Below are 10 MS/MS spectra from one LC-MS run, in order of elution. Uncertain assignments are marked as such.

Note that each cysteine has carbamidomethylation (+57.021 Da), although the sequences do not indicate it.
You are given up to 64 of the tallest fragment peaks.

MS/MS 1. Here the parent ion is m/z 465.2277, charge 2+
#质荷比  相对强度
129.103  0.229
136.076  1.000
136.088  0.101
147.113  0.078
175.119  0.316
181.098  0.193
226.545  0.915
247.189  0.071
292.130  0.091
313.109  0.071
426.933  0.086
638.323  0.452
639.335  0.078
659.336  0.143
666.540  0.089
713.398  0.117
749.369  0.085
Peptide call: YQTYAQR, low, 60%
Peaks accounted for: 136.076 immonium Y, 175.119 y1+, 292.130 b2+, 638.323 y5+, 749.369 y6-NH3+

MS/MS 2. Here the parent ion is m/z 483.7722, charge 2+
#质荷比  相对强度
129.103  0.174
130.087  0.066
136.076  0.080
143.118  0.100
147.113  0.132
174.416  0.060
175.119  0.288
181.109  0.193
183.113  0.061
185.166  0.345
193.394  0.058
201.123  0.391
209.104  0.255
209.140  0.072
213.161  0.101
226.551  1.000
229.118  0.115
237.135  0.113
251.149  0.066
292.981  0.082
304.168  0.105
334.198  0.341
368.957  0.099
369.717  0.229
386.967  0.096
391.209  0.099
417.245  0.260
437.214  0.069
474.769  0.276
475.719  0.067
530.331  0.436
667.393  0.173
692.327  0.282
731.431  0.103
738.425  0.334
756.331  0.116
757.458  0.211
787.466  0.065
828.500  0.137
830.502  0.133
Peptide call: EVAHLLER, very high, 99%
Peaks accounted for: 175.119 y1+, 201.123 a2+, 229.118 b2+, 334.198 y5++, 369.717 y6++, 417.245 y3+, 437.214 b4+, 474.769 parent-H2O++, 530.331 y4+, 667.393 y5+, 738.425 y6+

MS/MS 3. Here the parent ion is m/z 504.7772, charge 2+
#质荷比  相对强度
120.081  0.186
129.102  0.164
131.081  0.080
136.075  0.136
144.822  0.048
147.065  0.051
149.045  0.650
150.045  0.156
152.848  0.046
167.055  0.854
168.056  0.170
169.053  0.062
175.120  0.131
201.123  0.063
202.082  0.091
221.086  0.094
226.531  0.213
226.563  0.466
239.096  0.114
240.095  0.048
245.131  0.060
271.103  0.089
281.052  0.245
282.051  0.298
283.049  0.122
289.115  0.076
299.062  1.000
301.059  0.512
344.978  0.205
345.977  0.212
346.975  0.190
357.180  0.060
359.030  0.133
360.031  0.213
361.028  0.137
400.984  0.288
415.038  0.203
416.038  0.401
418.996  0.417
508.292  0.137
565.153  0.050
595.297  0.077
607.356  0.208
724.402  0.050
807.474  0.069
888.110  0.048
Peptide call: SNSLVGIYR, high, 90%
Peaks accounted for: 136.075 immonium Y, 175.120 y1+, 202.082 b2+, 271.103 b3-H2O+, 289.115 b3+, 508.292 y4+, 607.356 y5+, 807.474 y7+

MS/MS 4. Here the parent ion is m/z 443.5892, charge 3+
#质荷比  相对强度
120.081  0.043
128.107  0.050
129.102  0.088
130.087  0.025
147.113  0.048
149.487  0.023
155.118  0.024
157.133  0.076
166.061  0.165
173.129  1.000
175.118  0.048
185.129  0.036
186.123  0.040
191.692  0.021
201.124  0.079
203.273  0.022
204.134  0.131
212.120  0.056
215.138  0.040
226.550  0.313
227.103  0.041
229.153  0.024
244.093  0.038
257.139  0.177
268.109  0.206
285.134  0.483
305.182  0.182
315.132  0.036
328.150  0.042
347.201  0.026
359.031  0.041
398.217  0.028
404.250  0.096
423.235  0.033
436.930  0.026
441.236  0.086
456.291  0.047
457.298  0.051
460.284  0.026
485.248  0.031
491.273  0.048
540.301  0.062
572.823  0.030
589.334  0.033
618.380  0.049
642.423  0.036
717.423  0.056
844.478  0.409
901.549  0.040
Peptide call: ALDQALKEIATR, high, 90%
Peaks accounted for: 157.133 a2+, 175.118 y1+, 185.129 b2+, 347.201 y3+, 460.284 y4+, 572.823 y10++, 589.334 y5+, 717.423 y6+, 901.549 y8+
Looks chimeric with: SLFHPETLVTGK [z=3] - 147.113 y1+, 201.124 b2+, 204.134 y2+, 305.182 y3+, 404.250 y4+, 485.248 b4+, 618.380 y6+, 844.478 y8+

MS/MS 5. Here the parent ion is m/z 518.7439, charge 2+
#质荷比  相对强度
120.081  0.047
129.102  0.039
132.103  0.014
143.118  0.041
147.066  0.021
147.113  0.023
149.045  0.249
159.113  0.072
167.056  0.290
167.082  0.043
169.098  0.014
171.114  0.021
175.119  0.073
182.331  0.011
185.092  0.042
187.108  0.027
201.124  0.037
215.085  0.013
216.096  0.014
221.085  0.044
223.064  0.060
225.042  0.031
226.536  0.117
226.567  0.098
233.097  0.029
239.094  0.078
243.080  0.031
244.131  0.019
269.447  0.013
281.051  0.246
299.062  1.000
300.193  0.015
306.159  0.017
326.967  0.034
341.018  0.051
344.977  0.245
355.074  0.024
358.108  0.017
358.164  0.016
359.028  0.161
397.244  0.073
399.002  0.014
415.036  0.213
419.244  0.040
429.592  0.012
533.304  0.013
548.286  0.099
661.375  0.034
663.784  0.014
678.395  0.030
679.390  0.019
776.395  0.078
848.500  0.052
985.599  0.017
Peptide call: EMDIELMR, high, 90%
Peaks accounted for: 175.119 y1+, 233.097 a2+, 243.080 b2-H2O+, 306.159 y2+, 358.108 b3-H2O+, 419.244 y3+, 548.286 y4+, 661.375 y5+, 776.395 y6+

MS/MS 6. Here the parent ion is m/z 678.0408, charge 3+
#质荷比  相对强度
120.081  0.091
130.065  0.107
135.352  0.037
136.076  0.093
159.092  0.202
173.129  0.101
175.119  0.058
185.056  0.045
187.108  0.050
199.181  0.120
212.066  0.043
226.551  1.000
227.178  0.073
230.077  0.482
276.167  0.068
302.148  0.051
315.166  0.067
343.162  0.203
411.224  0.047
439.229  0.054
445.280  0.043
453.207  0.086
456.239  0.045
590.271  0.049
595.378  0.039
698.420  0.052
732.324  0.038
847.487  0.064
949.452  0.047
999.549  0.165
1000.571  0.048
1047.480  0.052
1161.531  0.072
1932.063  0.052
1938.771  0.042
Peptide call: ILRDVTSVDWSTTILGQK, high, 90%
Peaks accounted for: 159.092 immonium W, 199.181 a2+, 227.178 b2+, 315.166 y3-NH3+, 445.280 y4+, 698.420 b6+, 847.487 y8+, 999.549 b9+

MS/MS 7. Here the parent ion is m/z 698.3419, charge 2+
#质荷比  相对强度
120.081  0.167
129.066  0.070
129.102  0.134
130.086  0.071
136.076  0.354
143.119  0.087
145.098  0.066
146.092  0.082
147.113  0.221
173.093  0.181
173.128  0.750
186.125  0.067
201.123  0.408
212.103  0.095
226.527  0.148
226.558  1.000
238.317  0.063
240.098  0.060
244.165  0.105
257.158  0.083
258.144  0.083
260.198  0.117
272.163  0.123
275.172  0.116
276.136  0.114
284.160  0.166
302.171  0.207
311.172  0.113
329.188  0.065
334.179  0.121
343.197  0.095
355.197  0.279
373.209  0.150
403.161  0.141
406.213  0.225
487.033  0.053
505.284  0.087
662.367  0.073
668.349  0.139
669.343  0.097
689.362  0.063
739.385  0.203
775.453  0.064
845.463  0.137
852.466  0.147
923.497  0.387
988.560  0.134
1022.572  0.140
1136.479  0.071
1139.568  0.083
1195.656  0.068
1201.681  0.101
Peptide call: QQYMFQYFLK, high, 90%
Peaks accounted for: 120.081 immonium F, 129.102 y1-H2O+, 130.086 y1-NH3+, 136.076 immonium Y, 147.113 y1+, 240.098 b2-NH3+, 260.198 y2+, 403.161 b3-NH3+, 845.463 y6+, 1136.479 b8+, 1139.568 y8+
Looks chimeric with: SITAVAIAYVMQK [z=2] - 201.123 b2+, 275.172 y2+, 302.171 b3+, 373.209 b4+, 406.213 y3+, 505.284 y4+, 668.349 y5+, 739.385 y6+, 852.466 y7+, 1022.572 y9+

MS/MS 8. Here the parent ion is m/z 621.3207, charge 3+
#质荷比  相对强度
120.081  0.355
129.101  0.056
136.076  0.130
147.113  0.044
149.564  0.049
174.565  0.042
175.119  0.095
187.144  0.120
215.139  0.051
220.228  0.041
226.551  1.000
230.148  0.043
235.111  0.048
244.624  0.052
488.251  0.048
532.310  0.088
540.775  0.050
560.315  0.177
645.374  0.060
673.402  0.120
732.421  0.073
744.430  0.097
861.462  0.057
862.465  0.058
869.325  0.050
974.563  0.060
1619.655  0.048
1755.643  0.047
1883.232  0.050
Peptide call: MGSWLQGQLESLGVQTK, high, 90%
Peaks accounted for: 129.101 y1-H2O+, 147.113 y1+, 230.148 y2-H2O+, 532.310 y5+, 732.421 y7+, 861.462 y8+, 862.465 y8+ iso1, 974.563 y9+

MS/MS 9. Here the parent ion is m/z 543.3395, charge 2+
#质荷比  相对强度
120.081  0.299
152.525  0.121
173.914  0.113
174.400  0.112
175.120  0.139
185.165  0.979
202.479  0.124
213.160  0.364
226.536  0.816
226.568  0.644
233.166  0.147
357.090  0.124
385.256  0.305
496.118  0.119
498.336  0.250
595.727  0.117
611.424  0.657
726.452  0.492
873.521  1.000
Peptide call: VLFDILPLR, very high, 99%
Peaks accounted for: 120.081 immonium F, 175.120 y1+, 185.165 a2+, 213.160 b2+, 385.256 y3+, 498.336 y4+, 611.424 y5+, 726.452 y6+, 873.521 y7+

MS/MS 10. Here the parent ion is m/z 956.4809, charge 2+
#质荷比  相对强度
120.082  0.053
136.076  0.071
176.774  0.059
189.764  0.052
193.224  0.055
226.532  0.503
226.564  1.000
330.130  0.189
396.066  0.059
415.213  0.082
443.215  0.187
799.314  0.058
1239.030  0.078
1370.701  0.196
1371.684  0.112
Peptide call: DVDLVPLGIALDDQEDGK, low, 60%
Peaks accounted for: 330.130 b3+, 443.215 b4+, 1370.701 y13+

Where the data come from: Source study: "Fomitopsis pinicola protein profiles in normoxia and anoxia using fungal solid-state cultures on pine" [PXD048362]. This one is from Fomitopsis pinicola. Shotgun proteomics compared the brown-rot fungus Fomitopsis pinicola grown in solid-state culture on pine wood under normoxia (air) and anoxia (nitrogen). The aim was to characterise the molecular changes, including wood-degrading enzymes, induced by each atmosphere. Enzyme used for proteolysis: trypsin. Spectrometer: Orbitrap Exploris 480.